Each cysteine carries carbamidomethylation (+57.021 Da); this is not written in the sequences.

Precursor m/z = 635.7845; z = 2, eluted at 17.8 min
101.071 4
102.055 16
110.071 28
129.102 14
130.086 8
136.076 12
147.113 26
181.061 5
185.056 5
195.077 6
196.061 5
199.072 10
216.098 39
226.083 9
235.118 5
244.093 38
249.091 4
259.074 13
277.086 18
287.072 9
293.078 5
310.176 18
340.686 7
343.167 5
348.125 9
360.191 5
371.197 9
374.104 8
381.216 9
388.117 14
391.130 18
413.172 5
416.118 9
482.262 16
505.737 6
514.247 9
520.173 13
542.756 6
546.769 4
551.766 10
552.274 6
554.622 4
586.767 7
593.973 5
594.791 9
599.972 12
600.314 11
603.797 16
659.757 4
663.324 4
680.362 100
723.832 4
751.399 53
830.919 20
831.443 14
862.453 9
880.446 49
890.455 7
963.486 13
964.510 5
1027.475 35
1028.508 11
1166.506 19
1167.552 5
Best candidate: NEM[Oxidation]EAPTTAYK (0.99)
Mods: oxidation on M3; Molecular formula: C53H83N13O21S; Precursor error: -0.2 ppm; Backbone bonds with an ion: 8 of 10; From protein: Hematopoietic lineage cell-specific protein (HCLS1, P14317); Organism: Homo sapiens; Order not shown by the fragments: N1-E2, P6-T7
Fragment assignments: y6 (680.362) | y7 (751.399) | y8 (880.446) | a2 (216.098) | b2 (244.093) | y9 (1027.475) | y1 (147.113) | b3 (391.130) | y2 (310.176) | int. EM[Oxidation] (277.086) | Imm-E (102.055) | y4 (482.262) | y1-H2O (129.102) | b4 (520.173) | y9-CH4SO (963.486) | int. EM[Oxidation]-H2O (259.074) | Imm-Y (136.076) | y9++ (514.247) | y3 (381.216) | b2-H2O (226.083) | int. M[Oxidation]EA (348.125) | b3-NH3 (374.104) | y1-NH3 (130.086) | y6++ (340.686) | y9-NH3++ (505.737) | int. EM[Oxidation]-CO (249.091)

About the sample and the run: Sample source (organism): Homo sapiens. Fragmentation | HCD.